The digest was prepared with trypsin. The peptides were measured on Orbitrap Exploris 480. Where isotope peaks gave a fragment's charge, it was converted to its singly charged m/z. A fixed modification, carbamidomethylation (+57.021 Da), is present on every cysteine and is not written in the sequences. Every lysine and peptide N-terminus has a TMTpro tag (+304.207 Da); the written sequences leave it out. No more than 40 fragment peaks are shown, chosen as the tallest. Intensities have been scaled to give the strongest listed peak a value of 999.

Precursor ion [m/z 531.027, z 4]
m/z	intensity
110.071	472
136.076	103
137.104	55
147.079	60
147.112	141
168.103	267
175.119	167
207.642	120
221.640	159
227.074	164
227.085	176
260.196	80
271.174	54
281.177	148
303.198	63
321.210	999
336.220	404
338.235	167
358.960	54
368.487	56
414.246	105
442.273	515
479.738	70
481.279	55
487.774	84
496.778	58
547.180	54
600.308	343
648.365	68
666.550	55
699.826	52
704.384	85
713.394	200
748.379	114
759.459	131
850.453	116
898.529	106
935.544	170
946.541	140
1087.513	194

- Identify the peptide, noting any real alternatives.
  HVAACDEAIHIGEPAAR 99%

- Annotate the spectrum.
  442.27 = b1 | 110.07 = Imm-H | 600.31 = y6 | 713.39 = y7 | 1087.51 = b7 | 175.12 = y1 | 221.64 = b1 2+ | 850.45 = y8 | 414.25 = y4 | 479.74 = b6 2+ | 271.17 = b2 2+

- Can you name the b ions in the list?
  b1, b2, b6 and b7.

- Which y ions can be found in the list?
  y1, y4, y6, y7 and y8.